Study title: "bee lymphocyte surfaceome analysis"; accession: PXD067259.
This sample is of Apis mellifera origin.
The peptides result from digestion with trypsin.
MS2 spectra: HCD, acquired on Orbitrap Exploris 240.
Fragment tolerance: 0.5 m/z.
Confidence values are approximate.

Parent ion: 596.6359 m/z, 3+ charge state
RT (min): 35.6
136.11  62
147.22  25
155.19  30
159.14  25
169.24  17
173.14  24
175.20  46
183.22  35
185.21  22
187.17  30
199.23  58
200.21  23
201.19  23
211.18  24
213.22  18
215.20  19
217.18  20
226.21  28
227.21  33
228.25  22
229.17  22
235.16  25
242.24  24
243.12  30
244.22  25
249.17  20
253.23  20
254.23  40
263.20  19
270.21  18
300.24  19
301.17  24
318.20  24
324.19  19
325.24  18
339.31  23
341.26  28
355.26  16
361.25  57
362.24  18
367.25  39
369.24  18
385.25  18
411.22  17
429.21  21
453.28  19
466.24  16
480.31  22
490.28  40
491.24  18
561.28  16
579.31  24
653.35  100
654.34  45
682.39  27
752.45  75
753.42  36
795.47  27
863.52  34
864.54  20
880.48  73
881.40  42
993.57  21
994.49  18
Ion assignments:
ion	m/z
y1 +R	175.20
y3 +GE	361.25
y4 +E	490.28
y5 +Y	653.35
y6 +V	752.45
y7 +Q	880.48
y8 +I	993.57
b2 +AD	187.17
b3 +N	301.17
b4 +Q	429.21
b7 +PGV	682.39
b8 +L	795.47
b4-H2O	411.22
a2	159.14
imm Y	136.11
y3 isotope	362.24
y4 isotope	491.24
y5 isotope	654.34
y6 isotope	753.42
y7 isotope	881.40
Proposed sequence: ADNQPGVLIQVYEGER
Confidence: very strong, 99%
Runners-up: nothing close
Molecular formula: C77H122N22O27
Precursor mass error: +0.5 ppm
Cleavages seen: 11 of 15
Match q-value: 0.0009
From protein: Heat shock 70 kDa protein cognate 4 (Hsc70-4, A0A7M6UCT9)
Residues: 432-447
Observed mass: 1786.886 Da
Termini: one end was not made by the enzyme
Order not shown by the fragments: A1-D2, P5-V7, G14-E15